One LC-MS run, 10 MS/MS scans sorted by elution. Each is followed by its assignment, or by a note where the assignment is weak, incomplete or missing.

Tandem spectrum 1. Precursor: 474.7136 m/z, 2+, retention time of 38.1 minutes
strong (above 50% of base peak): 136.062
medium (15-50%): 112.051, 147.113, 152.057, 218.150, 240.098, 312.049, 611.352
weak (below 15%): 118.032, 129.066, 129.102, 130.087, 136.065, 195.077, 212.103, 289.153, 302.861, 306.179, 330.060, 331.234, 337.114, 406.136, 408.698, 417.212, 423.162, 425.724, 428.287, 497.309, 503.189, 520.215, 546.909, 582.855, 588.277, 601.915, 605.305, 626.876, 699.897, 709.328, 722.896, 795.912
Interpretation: (-17.03)-QQNS(+79.97)PLAK, probability 0.99
Annotation:
129.10: y1-H2O
130.09: y1-NH3
147.11: y1
212.10: a2
218.15: y2
240.10: b2
306.18: y6-H3PO4^2+
331.23: y3
337.11: b3-NH3
423.16: b4-H3PO4
425.72: parent-H3PO4^2+
428.29: y4
497.31: y5-H3PO4
520.22: b5-H3PO4
611.35: y6-H3PO4
709.33: y6

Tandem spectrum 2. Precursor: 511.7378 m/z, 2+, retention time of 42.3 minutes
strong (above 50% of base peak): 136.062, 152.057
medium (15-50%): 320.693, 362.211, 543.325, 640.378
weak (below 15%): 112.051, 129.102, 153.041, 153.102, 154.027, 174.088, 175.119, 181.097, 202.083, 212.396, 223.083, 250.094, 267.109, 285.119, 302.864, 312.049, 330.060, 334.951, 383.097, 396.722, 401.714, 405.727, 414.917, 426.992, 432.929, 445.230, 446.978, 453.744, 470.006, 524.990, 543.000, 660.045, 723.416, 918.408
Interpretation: NST(+79.97)PPSLAR, probability 0.99
Annotation:
174.09: a2
175.12: y1
202.08: b2
285.12: b3-H3PO4
320.69: y6^2+
362.21: y7-H3PO4^2+
383.10: b3
405.73: y8-H3PO4^2+
543.33: y5
640.38: y6
723.42: y7-H3PO4

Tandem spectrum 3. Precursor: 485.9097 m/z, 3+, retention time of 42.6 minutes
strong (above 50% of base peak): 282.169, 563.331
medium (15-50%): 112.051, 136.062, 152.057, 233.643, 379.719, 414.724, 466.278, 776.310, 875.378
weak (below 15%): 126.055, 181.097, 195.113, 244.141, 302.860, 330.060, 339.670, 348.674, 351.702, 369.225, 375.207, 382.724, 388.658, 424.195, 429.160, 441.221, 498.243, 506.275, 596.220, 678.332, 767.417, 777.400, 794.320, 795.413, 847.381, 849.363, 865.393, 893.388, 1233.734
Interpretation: RSS(+79.97)QGPTVPPPPR, probability 0.95; alternatively RS(+79.97)SQGPTVPPPPR, probability 0.05
Localization is not certain.
Annotation for the leading candidate:
195.11: int PP
233.64: y4^2+
244.14: b2
282.17: y5^2+
348.67: b7-H3PO4^2+
369.23: y3
388.66: b7-H2O^2+
441.22: b4-H3PO4
466.28: y4
498.24: b5-H3PO4
563.33: y5
596.22: b5
776.31: b7-H2O
794.32: b7
795.41: b8-H3PO4
865.39: a8
875.38: b8-H2O
893.39: b8

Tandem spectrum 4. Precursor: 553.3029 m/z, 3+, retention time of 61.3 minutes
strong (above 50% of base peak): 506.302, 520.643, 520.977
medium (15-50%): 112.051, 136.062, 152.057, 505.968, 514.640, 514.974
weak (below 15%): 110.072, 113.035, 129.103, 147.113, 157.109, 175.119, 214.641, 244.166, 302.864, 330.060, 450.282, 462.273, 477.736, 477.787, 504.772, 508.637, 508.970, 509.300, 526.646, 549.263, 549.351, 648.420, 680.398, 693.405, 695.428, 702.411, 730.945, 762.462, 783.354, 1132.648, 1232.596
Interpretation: RPPVVVNLSTS(+79.97)PRR, probability 0.75; alternatively RPPVVVNLS(+79.97)TSPRR, probability 0.15; alternatively RPPVVVNLST(+79.97)SPRR, probability 0.05
Localization is not certain.
Annotation for the leading candidate:
157.11: y1-H2O
175.12: y1
214.64: y3^2+
450.28: b4
520.64: parent-H3PO4^3+
520.98: parent-H3PO4^3+ M+1
549.35: b5
648.42: b6
693.41: b13-H3PO4^2+
702.41: y13-H3PO4^2+
762.46: b7
783.35: y6
1132.65: b11-H3PO4

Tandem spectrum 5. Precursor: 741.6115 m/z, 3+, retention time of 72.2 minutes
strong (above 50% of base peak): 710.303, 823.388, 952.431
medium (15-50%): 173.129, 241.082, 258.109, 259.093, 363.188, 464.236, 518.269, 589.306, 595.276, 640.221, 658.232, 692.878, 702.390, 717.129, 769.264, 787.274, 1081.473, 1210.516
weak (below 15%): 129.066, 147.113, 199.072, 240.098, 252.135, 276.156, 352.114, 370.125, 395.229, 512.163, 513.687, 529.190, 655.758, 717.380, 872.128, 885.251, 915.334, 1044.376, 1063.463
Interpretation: ES(+79.97)ESDQEQEEEIDMTSEK, probability 0.50; alternatively ESES(+79.97)DQEQEEEIDMTSEK, probability 0.45
Localization is not certain.
Annotation for the leading candidate:
147.11: y1
199.07: b2-H3PO4
240.10: int QE-H2O
241.08: int EE-H2O
258.11: int QE
259.09: int EE
276.16: y2
363.19: y3
464.24: y4
595.28: y5
658.23: b6-H3PO4
710.30: y6
787.27: b7-H3PO4
823.39: y7
885.25: b7
915.33: b8-H3PO4
952.43: y8
1044.38: b9-H3PO4
1063.46: y9-H2O
1081.47: y9
1210.52: y10

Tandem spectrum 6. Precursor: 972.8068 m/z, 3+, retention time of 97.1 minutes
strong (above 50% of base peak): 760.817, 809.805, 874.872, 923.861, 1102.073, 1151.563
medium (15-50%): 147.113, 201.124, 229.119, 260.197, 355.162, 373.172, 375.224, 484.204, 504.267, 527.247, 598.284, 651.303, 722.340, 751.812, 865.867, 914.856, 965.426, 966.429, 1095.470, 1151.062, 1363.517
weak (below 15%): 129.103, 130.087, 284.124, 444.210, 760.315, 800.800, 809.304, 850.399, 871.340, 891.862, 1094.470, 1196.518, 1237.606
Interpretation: (+42.01)-SATAATAPPAAPAGEGGPPAPPPNLTS(+79.97)NRR, probability 0.40; alternatively (+42.01)-SATAATAPPAAPAGEGGPPAPPPNLT(+79.97)SNRR, probability 0.20
Localization is not certain.
Annotation for the leading candidate:
284.12: b3-H2O
355.16: b4-H2O
373.17: b4
444.21: b5
527.25: b6-H2O
598.28: b7-H2O
1102.07: y23-H3PO4^2+
1151.06: y23^2+
1151.56: y23^2+ M+1

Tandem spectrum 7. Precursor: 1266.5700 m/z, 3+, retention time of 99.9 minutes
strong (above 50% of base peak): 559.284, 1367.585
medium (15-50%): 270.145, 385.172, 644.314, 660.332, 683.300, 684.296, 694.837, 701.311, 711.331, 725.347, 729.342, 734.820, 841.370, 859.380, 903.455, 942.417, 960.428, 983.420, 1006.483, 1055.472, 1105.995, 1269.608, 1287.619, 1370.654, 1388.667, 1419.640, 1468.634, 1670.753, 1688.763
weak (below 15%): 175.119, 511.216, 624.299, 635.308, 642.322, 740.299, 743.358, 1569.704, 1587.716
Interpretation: SATPATDGSATPATDGSVTPATDGSITPATDGSVT(+79.97)PATDR, probability 0.85
Annotation:
175.12: y1
270.15: int ATP
385.17: int PATD
559.28: y5
635.31: y13-H3PO4^2+
642.32: y6-H3PO4
683.30: b8-H2O
684.30: y13^2+
701.31: b8
734.82: y14^2+
740.30: y6
841.37: b10-H2O
859.38: b10
942.42: b11-H2O
960.43: b11
983.42: y9
1006.48: y21-H3PO4^2+
1055.47: y21^2+
1106.00: y22^2+
1269.61: y13-H3PO4
1367.59: y13
1370.65: y14-H3PO4
1419.64: y29^2+
1468.63: y14
1569.70: b18-H2O
1587.72: b18
1670.75: b19-H2O
1688.76: b19

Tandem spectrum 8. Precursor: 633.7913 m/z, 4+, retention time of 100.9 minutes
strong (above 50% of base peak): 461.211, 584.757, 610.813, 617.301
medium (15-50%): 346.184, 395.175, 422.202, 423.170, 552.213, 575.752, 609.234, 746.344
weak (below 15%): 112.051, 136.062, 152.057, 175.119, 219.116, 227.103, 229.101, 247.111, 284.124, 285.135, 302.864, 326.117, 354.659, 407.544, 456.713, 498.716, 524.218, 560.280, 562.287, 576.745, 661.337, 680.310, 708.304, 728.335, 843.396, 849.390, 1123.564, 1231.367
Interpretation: FHDTSS(+79.97)PLM(+15.99)VTPPSAEAHWAVR, probability 0.40; alternatively FHDTS(+79.97)SPLM(+15.99)VTPPSAEAHWAVR, probability 0.10; alternatively FHDT(+79.97)SSPLM(+15.99)VTPPSAEAHWAVR, probability 0.05
Localization is not certain.
Annotation for the leading candidate:
175.12: y1
285.14: b2
407.54: y11^3+
562.29: y10^2+
610.81: y11^2+
661.34: y12^2+
1123.56: y10

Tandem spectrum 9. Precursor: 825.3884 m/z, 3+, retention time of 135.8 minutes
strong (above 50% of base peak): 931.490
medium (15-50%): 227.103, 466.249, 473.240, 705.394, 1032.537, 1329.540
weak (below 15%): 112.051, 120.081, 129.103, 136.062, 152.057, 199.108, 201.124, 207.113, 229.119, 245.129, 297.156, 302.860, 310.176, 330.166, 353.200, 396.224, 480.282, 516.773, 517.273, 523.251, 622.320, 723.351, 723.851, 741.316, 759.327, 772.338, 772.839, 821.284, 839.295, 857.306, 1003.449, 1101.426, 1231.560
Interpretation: ISGGSGSGSS(+79.97)PFLDLTPEPGAAVYK, probability 0.30; alternatively ISGGS(+79.97)GSGSSPFLDLTPEPGAAVYK, probability 0.20; alternatively ISGGSGS(+79.97)GSSPFLDLTPEPGAAVYK, probability 0.20; alternatively IS(+79.97)GGSGSGSSPFLDLTPEPGAAVYK, probability 0.10
Localization is not certain.
Annotation for the leading candidate:
120.08: imm F
129.10: y1-H2O
199.11: int TP
201.12: b2
227.10: int PE
229.12: int LD
245.13: int PF
297.16: b4-H2O
310.18: y2
330.17: int DLT
353.20: y7^2+
396.22: int PGAAV
466.25: y9^2+
473.24: int PFLD
480.28: y4
516.77: y10^2+
517.27: y10^2+ M+1
523.25: int PEPGAA
622.32: y12-NH3^2+
705.39: y7
759.33: b10-H3PO4
839.30: b10-H2O
857.31: b10
931.49: y9
1003.45: b12-H3PO4
1032.54: y10
1101.43: b12
1231.56: b14-H3PO4
1329.54: b14

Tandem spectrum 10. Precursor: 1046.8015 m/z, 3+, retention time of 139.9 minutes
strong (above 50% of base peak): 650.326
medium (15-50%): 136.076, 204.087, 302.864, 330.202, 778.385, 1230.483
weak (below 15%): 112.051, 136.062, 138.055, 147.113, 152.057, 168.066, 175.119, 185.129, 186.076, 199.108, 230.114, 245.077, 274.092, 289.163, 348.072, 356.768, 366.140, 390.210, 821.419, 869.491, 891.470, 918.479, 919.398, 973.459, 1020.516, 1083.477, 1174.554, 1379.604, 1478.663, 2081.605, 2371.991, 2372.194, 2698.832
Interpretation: ALAPS(+79.97)PPAEFIYYC(+57.02)VDEDELQPYTNR, probability 0.85
Annotation:
136.08: imm Y
175.12: y1
185.13: b2
245.08: int DE
289.16: y2
390.21: y3
650.33: y5
778.39: y6
891.47: y7
1020.52: y8
1174.55: b11
1379.60: y11

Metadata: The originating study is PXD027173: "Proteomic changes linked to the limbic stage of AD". Sample source (organism): Homo sapiens. Experimental condition: material: brain tissue, entorhinal cortex; clinical group: Alzheimer's disease (Braak stage III-IV); extract: Fe(III)-IMAC phosphopeptide enrichment. The digest was prepared with trypsin. Setup: Q Exactive HF, HCD.